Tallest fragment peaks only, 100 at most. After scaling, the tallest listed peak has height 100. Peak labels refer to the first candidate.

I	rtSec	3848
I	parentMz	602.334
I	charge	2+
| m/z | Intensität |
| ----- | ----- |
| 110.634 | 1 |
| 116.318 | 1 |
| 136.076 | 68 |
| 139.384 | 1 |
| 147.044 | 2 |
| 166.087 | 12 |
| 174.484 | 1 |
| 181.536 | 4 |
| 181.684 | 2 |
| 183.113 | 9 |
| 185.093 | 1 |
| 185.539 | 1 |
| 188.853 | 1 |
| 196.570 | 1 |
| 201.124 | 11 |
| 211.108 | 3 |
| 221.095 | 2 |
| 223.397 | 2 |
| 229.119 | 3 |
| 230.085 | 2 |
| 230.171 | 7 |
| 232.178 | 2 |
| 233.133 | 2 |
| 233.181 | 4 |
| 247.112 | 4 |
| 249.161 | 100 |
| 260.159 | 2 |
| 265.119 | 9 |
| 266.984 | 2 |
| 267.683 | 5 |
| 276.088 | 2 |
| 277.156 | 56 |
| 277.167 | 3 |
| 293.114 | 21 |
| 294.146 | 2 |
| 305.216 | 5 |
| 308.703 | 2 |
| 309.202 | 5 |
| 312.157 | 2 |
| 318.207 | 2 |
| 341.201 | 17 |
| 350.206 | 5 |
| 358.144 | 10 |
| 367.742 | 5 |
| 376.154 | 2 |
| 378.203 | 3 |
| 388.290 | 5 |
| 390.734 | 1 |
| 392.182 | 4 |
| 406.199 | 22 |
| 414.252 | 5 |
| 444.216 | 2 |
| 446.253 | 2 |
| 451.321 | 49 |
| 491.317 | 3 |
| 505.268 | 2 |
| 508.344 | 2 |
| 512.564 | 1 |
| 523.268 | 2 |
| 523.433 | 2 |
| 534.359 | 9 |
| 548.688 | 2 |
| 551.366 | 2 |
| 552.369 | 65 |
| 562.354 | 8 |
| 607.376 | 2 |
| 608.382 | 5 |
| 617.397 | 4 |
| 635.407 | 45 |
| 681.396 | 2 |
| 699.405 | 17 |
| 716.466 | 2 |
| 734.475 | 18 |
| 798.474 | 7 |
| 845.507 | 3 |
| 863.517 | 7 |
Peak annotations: immonium Y (136.076), internal-EV-CO (201.124), internal-EV-H2O (211.108), internal-EV (229.119), internal-VM[Oxidation] (247.112), a2 (249.161), internal-YE-CO (265.119), b2 (277.156), internal-YE (293.114), cleaved tag (305.216), internal-EVM[Oxidation]-H2O (358.144), internal-EVM[Oxidation] (376.154), a3 (378.203), y4-H2O++ (390.734), internal-YEV (392.182), b3 (406.199), y1 (451.321), b4 (505.268), y2-H2O (534.359), y2 (552.369), y3-CH4SO (635.407), y3-H2O (681.396), y3 (699.405), y4-CH4SO (734.475), y4 (798.474), y5-CH4SO (863.517)
Best candidate: LYEVM[Oxidation]TK[TMTpro] (98%)
Modified residues: oxidation on M5 and a TMTpro tag on K7; Elemental formula: C48[13C]7H91N9[15N]2O16S; Calculated mass: 1202.6542 Da; Bonds covered: 5 of 6; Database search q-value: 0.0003; Measured neutral mass: 1202.653 Da

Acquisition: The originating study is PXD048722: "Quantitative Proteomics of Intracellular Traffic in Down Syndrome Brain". The sample originates from Mus musculus. Sample details: strain: Ts65Dn x B6C3F1 offspring; material: cerebral cortex synaptic fraction; extract: Triton-insoluble synaptic fraction. Proteins were proteolysed with trypsin. Spectrometer: Orbitrap Fusion.